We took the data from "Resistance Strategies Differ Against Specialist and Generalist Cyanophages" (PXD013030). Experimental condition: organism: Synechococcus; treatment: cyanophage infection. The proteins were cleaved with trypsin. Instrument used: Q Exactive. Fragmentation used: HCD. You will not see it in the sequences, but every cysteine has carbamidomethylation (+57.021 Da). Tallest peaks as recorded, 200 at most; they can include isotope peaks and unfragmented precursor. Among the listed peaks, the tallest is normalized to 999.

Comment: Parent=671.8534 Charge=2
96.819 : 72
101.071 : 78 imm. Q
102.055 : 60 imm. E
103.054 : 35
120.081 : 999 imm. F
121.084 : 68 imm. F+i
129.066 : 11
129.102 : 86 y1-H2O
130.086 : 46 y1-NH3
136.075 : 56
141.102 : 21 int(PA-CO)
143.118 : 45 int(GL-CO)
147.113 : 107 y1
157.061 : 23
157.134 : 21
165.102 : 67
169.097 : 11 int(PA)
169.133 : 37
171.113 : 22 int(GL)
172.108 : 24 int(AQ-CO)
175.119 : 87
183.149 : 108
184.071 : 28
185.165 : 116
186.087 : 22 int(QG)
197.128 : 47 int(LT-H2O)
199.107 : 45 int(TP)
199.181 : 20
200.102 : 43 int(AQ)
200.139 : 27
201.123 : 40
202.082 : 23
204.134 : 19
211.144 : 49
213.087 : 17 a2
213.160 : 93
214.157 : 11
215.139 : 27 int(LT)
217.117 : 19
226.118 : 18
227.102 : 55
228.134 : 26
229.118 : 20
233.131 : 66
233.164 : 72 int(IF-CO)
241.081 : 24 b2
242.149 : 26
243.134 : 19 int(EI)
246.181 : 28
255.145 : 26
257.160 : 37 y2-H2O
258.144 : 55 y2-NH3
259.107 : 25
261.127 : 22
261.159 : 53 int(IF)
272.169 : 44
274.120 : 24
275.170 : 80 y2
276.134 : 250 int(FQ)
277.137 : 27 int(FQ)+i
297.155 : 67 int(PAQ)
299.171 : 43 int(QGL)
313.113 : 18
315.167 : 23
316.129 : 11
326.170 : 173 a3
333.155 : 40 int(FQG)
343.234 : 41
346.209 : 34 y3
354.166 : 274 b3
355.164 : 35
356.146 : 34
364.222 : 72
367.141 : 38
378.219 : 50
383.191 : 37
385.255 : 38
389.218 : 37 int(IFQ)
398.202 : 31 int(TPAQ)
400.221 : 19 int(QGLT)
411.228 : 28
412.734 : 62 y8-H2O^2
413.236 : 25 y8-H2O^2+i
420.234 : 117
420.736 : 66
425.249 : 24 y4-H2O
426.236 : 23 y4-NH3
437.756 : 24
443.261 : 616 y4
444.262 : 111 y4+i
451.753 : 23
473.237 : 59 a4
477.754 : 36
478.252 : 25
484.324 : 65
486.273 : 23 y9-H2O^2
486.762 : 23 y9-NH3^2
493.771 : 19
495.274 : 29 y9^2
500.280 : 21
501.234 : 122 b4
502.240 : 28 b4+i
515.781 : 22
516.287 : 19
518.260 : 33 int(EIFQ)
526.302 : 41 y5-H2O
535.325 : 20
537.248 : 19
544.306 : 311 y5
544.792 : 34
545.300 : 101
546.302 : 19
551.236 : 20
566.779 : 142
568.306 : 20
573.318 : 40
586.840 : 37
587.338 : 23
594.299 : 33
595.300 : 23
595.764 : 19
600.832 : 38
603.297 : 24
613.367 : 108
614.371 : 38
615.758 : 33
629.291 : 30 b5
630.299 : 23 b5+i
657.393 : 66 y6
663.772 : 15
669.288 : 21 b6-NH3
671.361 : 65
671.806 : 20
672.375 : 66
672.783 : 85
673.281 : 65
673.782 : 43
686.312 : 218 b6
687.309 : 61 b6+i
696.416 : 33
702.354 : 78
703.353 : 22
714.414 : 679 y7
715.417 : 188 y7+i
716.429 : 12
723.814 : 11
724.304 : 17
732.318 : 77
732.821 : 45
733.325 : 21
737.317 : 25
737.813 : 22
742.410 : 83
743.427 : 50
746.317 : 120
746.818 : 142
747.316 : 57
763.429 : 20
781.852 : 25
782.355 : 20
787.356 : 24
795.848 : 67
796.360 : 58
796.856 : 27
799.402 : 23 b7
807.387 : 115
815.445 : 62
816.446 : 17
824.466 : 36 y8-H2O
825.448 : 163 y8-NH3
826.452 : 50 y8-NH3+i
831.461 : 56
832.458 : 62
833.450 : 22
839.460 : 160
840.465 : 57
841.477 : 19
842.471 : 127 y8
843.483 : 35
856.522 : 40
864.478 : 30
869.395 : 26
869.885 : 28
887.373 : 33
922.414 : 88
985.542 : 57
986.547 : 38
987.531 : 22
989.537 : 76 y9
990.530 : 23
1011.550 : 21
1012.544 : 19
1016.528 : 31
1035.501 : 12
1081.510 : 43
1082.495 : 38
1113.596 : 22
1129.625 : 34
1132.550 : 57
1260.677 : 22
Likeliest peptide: [Gln->pyro-Glu]-QEIFQGLTPAQK
Estimated confidence: 0.99
Other possibilities: none close
Monoisotopic mass: 1341.6929 Da | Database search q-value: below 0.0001 | Order not fixed by the main ion series: Q1-E2